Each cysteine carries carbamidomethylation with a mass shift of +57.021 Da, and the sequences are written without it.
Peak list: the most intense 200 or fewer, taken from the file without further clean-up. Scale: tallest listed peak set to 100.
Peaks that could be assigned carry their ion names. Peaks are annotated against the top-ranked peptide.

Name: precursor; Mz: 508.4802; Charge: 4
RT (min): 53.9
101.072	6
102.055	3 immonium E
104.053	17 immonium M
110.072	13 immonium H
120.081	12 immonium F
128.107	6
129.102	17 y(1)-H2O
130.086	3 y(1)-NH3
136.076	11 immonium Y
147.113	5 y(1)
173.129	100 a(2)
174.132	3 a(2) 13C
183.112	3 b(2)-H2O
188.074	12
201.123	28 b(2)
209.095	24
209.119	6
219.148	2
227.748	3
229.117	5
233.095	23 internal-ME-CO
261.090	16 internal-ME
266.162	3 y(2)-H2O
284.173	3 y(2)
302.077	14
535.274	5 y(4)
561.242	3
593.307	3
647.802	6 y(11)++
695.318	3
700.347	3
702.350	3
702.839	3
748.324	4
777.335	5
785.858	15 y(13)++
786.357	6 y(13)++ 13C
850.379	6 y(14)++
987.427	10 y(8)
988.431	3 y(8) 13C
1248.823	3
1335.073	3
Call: TVMEFEGHLSSYDHNHK
Estimated confidence: 99%
Modifications: none; Formula: C88H127N25O29S; Calculated monoisotopic mass: 2029.8952 Da; Mass error: -1.7 ppm; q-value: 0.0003; Neutral mass: 2029.892 Da

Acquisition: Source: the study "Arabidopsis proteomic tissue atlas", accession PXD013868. Origin (species): Arabidopsis thaliana. Experimental condition: strain: Columbia-0; genotype: wild type. Digestion was done with trypsin. Acquired on Q Exactive HF with HCD.